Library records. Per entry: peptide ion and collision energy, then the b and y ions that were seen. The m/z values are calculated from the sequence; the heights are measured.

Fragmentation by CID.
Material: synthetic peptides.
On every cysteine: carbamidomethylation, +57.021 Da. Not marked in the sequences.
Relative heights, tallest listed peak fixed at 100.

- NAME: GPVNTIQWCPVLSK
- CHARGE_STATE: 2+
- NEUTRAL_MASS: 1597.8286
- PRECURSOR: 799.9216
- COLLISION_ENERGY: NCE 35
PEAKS
> 1452.730 / 6% (b(13))
> 1444.762 / 2% (y(12))
> 1365.698 / 23% (b(12))
> 1345.693 / 19% (y(11))
> 1252.614 / 14% (b(11))
> 1231.650 / 19% (y(10))
> 1130.603 / 43% (y(9))
> 1056.493 / 19% (b(9))
> 1017.519 / 100% (y(8))
> 896.462 / 17% (b(8))
> 889.460 / 79% (y(7))
> 771.411 / 5% (y(13)^2)
> 722.884 / 12% (y(12)^2)
> 710.383 / 14% (b(7))
> 703.381 / 58% (y(6))
> 673.350 / 6% (y(11)^2)
> 582.325 / 11% (b(6))
> 565.805 / 24% (y(9)^2)
> 543.350 / 52% (y(5))
> 469.241 / 5% (b(5))
> 446.297 / 2% (y(4))
> 368.193 / 6% (b(4))
> 347.229 / 13% (y(3))
> 254.150 / 2% (b(3))
> 234.145 / 4% (y(2))

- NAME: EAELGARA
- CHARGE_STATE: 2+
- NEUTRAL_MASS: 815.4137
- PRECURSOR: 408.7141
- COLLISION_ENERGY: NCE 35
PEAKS
> 727.373 / 2% (b(7))
> 616.341 / 14% (y(6))
> 500.235 / 2% (b(5))
> 487.299 / 29% (y(5))
> 443.214 / 4% (b(4))
> 374.215 / 100% (y(4))
> 364.190 / 15% (b(7)^2)
> 330.130 / 8% (b(3))
> 317.193 / 21% (y(3))
> 308.674 / 5% (y(6)^2)
> 246.156 / 36% (y(2))
> 244.153 / 2% (y(5)^2)
> 201.087 / 6% (b(2))

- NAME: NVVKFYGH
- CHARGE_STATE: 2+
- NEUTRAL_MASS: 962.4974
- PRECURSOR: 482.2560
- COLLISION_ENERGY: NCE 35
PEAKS
> 808.435 / 15% (b(7))
> 751.414 / 39% (b(6))
> 750.393 / 100% (y(6))
> 651.325 / 41% (y(5))
> 588.350 / 7% (b(5))
> 523.230 / 30% (y(4))
> 441.282 / 2% (b(4))
> 425.235 / 13% (y(7)^2)
> 376.162 / 28% (y(3))
> 326.166 / 5% (y(5)^2)
> 313.187 / 22% (b(3))
> 294.679 / 4% (b(5)^2)
> 262.119 / 8% (y(4)^2)
> 214.119 / 29% (b(2))
> 213.098 / 7% (y(2))
> 156.077 / 12% (y(1))

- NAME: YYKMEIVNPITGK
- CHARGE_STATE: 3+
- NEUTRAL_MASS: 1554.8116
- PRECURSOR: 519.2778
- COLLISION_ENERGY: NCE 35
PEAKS
> 1041.507 / 4% (b(8))
> 927.464 / 16% (b(7))
> 841.514 / 2% (y(8))
> 828.396 / 42% (b(6))
> 728.430 / 18% (y(7))
> 715.312 / 20% (b(5))
> 705.360 / 4% (b(12)^2)
> 696.881 / 13% (y(12)^2)
> 629.362 / 100% (y(6))
> 626.326 / 11% (b(10)^2)
> 615.350 / 32% (y(11)^2)
> 586.269 / 1% (b(4))
> 569.784 / 2% (b(9)^2)
> 551.302 / 2% (y(10)^2)
> 515.319 / 19% (y(5))
> 464.236 / 41% (b(7)^2)
> 455.229 / 9% (b(3))
> 421.261 / 4% (y(8)^2)
> 418.266 / 6% (y(4))
> 414.702 / 21% (b(6)^2)
> 364.719 / 18% (y(7)^2)
> 358.160 / 3% (b(5)^2)
> 327.134 / 10% (b(2))
> 315.184 / 25% (y(6)^2)
> 305.182 / 21% (y(3))
> 293.638 / 2% (b(4)^2)
> 258.163 / 17% (y(5)^2)
> 204.134 / 3% (y(2))

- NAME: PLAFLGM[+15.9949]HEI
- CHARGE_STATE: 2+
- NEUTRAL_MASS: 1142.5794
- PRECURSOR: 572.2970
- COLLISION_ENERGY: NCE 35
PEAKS
> 1046.534 / 6% (y(9))
> 1012.492 / 2% (b(9))
> 933.450 / 72% (y(8))
> 883.449 / 10% (b(8))
> 862.413 / 37% (y(7))
> 746.391 / 3% (b(7))
> 715.344 / 38% (y(6))
> 602.260 / 59% (y(5))
> 599.355 / 3% (b(6))
> 545.239 / 5% (y(4))
> 542.334 / 31% (b(5))
> 523.771 / 3% (y(9)^2)
> 506.750 / 100% (b(9)^2)
> 442.228 / 9% (b(8)^2)
> 429.250 / 27% (b(4))
> 398.203 / 11% (y(3))
> 282.181 / 28% (b(3))
> 261.145 / 1% (y(2))
> 211.144 / 25% (b(2))

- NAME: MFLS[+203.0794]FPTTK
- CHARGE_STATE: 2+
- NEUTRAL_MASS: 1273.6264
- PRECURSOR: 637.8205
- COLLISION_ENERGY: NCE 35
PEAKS
> 1143.593 / 9% (y(8))
> 1027.480 / 6% (b(7))
> 996.525 / 81% (y(7))
> 883.441 / 52% (y(6))
> 829.380 / 4% (b(5))
> 682.312 / 3% (b(4))
> 593.329 / 53% (y(5))
> 572.300 / 6% (y(8)^2)
> 498.766 / 31% (y(7)^2)
> 446.261 / 59% (y(4))
> 392.200 / 54% (b(3))
> 279.116 / 100% (b(2))
> 248.160 / 2% (y(2))

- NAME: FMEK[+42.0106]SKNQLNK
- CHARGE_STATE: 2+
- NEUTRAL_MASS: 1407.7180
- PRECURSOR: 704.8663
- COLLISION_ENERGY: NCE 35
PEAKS
> 1262.620 / 27% (b(10))
> 1261.657 / 6% (y(10))
> 1148.577 / 58% (b(9))
> 1130.616 / 49% (y(9))
> 1035.493 / 28% (b(8))
> 1001.574 / 36% (y(8))
> 907.434 / 17% (b(7))
> 831.468 / 100% (y(7))
> 793.391 / 11% (b(6))
> 744.436 / 30% (y(6))
> 665.296 / 18% (b(5))
> 631.814 / 23% (b(10)^2)
> 631.332 / 35% (y(10)^2)
> 616.341 / 50% (y(5))
> 578.264 / 30% (b(4))
> 574.792 / 7% (b(9)^2)
> 565.812 / 76% (y(9)^2)
> 518.250 / 6% (b(8)^2)
> 502.298 / 12% (y(4))
> 501.291 / 36% (y(8)^2)
> 454.221 / 2% (b(7)^2)
> 408.159 / 13% (b(3))
> 397.199 / 1% (b(6)^2)
> 374.240 / 17% (y(3))
> 333.152 / 1% (b(5)^2)
> 279.116 / 15% (b(2))
> 261.156 / 27% (y(2))